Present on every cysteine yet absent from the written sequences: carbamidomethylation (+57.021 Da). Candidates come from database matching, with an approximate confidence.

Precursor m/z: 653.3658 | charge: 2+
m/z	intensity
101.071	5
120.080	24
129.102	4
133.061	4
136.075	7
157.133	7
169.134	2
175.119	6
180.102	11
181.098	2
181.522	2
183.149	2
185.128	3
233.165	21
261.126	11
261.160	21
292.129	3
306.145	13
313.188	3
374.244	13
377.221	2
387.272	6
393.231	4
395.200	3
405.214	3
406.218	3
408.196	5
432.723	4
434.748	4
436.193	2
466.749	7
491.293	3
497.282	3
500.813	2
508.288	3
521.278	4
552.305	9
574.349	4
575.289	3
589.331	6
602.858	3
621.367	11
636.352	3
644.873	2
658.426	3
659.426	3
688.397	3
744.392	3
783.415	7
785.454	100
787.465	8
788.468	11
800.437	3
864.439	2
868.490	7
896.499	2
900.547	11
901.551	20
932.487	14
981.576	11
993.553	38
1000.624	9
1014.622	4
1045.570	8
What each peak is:
175.119 y1
387.272 y3
589.331 y5
688.397 y6
785.454 y7
393.231 y7^2
932.487 y8
466.749 y8^2
1045.570 y9
261.160 b2
374.244 b3
521.278 b4
868.490 y8-CH4SO
434.748 y8-CH4SO^2
981.576 y9-CH4SO
233.165 a2
621.367 parent-CH4SO^2
261.126 LM(+15.99) internal
408.196 FLM(+15.99) internal
120.080 immonium F
What it could be: {"IFLM(+15.99)PVSDVIR": "confident, 99%"}
Mods: oxidation on M4
Theoretical neutral mass: 1304.7162 Da
Bonds covered: 7 of 10
Source protein: Beta-galactosidase (KIW84_030866, A0A9D4XTJ1)
Residues: 191-201
Species: Pisum sativum
Precursor neutral mass: 1304.717 Da
Stretches of unproven order: I1-F2, S7-D8, V9-I10
Probably mixed in: TGFVLEEILRK/2 at m/z 652.88, with b3 306.145, b4 405.214, y5 658.426, y6 787.465, y7 900.547

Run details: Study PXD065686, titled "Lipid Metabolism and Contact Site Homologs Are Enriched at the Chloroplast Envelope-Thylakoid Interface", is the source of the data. Species sampled: Lathyrus oleraceus. Experimental condition: material: chloroplast membrane fraction; extract: sucrose gradient membrane fraction, in-gel tryptic digest. The proteins had been digested by trypsin. MS instrument: Orbitrap Eclipse.